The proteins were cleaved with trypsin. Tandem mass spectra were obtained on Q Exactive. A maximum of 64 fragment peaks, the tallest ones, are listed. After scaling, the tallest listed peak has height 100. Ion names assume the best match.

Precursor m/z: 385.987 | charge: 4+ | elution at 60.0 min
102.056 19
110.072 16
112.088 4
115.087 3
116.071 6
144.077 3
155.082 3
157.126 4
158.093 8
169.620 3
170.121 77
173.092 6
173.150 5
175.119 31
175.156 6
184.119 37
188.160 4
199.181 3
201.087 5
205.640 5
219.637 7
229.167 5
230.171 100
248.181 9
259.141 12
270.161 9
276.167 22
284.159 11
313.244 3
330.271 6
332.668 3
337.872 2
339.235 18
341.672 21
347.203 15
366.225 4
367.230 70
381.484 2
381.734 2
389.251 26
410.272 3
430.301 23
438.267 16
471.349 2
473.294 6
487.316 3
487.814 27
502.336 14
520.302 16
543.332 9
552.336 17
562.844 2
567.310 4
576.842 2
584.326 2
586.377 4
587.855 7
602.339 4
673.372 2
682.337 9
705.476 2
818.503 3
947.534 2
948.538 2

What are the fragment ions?
175.119 = y1; 276.167 = y2; 389.251 = y3; 502.336 = y4; 430.301 = y5²⁺; 487.814 = y6²⁺; 552.336 = y7²⁺; 587.855 = y8²⁺; 367.230 = b1; 184.119 = b1²⁺; 438.267 = b2; 219.637 = b2²⁺; 567.310 = b3; 284.159 = b3²⁺; 682.337 = b4; 341.672 = b4²⁺; 520.302 = b5²⁺; 347.203 = b5³⁺; 576.842 = b6²⁺; 158.093 = y1-NH3; 259.141 = y2-NH3; 543.332 = y7-H2O²⁺; 332.668 = b4-H2O²⁺; 339.235 = a1; 410.272 = a2; 381.484 = p-H2O⁴⁺; 381.734 = p-NH3⁴⁺; 173.092 = int(AE-CO); 201.087 = int(AE); 471.349 = int(K(tmt)L); 473.294 = int(DK(tmt)); 584.326 = int(EDK(tmt)-H2O); 586.377 = int(DK(tmt)L); 602.339 = int(EDK(tmt)); 673.372 = int(AEDK(tmt)); 102.056 = E immonium; 110.072 = H immonium; 112.088 = R-NH3 immonium; 230.171 = whole tag

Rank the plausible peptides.
(tmt)-HAEDK(tmt)LITR
Certainty: 0.99

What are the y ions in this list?
y1, y2, y3, y4, y5, y6, y7 and y8.